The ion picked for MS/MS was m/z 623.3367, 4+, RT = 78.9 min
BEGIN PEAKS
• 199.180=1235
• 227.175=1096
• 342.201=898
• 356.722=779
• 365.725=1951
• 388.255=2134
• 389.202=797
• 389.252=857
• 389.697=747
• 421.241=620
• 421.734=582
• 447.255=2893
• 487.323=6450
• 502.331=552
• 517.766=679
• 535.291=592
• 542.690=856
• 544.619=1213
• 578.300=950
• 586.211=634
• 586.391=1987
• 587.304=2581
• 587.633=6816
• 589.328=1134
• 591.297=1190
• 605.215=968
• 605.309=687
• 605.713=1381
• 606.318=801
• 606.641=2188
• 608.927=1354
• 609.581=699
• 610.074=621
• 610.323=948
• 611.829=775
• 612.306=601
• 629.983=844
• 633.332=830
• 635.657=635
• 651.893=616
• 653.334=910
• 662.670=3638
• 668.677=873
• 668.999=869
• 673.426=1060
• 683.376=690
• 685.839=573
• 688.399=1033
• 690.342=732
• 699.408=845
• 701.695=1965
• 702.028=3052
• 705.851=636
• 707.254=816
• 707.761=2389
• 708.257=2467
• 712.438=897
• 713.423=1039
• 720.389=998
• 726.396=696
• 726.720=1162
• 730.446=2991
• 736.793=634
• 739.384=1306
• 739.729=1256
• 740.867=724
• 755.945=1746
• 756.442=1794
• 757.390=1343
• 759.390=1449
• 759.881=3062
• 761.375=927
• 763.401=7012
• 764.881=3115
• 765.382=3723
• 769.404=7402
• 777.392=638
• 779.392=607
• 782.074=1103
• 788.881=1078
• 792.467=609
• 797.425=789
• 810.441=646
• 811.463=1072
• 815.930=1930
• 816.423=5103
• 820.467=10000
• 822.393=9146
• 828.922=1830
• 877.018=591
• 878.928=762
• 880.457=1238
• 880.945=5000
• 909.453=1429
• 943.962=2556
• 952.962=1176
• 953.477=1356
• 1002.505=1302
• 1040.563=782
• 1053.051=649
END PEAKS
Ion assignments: 356.722 y7-H2O^2; 365.725 y7^2; 388.255 y3; 421.241 y8-H2O^2; 421.734 y8-NH3^2; 487.323 y4; 544.619 b15^3; 586.391 y5; 587.633 b16^3; 606.641 b17^3; 635.657 b18^3; 668.677 b19^3; 673.426 y6; 683.376 y19^3; 701.695 b20^3; 702.028 b20^3+i; 712.438 y7-H2O; 713.423 y7-NH3; 726.396 y20^3; 730.446 y7; 739.384 b21^3; 759.881 b14^2; 769.404 y21^3; 782.074 b22^3; 816.423 b15^2; 880.945 b16^2; 909.453 b17^2; 943.962 b18-H2O^2; 952.962 b18^2; 1002.505 b19^2
Rank 1: ALEEPLRQ[+0.9840]ISHN[+0.9840]AGLEGSVVLQK
Confidence: 65%
Measured neutral mass: 2489.318 Da

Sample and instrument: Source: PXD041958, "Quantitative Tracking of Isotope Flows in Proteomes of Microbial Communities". Experimental condition: organism: acid mine drainage microbial community; material: biofilm; time: time point 0; setting: laboratory bioreactor, 40 °C, aerobic. Proteins were proteolysed with trypsin. Mass spectrometer: LTQ Orbitrap Velos. Fragmentation method: CID.